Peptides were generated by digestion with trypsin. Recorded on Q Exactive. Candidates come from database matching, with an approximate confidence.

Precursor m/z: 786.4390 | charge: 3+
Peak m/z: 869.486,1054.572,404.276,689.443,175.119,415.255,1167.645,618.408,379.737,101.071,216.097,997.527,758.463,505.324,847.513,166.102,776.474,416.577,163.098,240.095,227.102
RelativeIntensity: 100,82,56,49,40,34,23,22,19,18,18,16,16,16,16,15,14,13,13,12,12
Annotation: 101.071 (immonium Q); 175.119 (y1); 216.097 (internal-SQ); 227.102 (internal-PE); 404.276 (b1); 505.324 (b2); 618.408 (b3); 689.443 (b4); 758.463 (b5-H2O); 776.474 (b5); 847.513 (b6); 869.486 (y7); 997.527 (y9); 1054.572 (y10); 1167.645 (y11)
Likeliest peptide: [iTRAQ8plex]-VTLASASQQLGGAPEQLVQR - 99%
Modifications: an iTRAQ 8-plex tag on the N-terminus; Molecular formula: C94[13C]7H173N30[15N]O33; Calculated monoisotopic mass: 2356.3017 Da; Error: -2.8 ppm